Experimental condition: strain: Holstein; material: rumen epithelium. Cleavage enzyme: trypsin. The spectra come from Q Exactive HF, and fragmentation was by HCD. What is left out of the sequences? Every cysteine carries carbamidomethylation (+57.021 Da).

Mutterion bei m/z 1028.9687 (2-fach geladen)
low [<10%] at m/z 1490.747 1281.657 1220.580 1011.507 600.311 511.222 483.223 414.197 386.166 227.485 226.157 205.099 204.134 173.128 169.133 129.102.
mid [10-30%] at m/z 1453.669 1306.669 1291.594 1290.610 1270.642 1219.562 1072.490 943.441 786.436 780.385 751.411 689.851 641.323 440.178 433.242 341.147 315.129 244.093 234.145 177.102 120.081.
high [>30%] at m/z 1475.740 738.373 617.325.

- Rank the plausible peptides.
  GFQDGVYAFEYYPSTQGK
Probability: 99%

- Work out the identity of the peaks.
  imm. F (120.081) | y_1-H2O (129.102) | a_2 (177.102) | y_2 (204.134) | b_2 (205.099) | internal QD (244.093) | internal PSTQ (414.197) | y_4 (433.242) | internal FEY (440.178) | internal YAFE (511.222) | y_6 (617.325) | y_7 (780.385) | y_8 (943.441) | y_9 (1072.490) | y_10 (1219.562) | y_11 (1290.610) | y_12 (1453.669)

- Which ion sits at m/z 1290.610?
  m/z 1290.610 is identified as y_11, representing the last 11 residues (AFEYYPSTQGK), charge 1+.

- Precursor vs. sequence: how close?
  The computed m/z is 1028.9680; the error is therefore +0.7 ppm.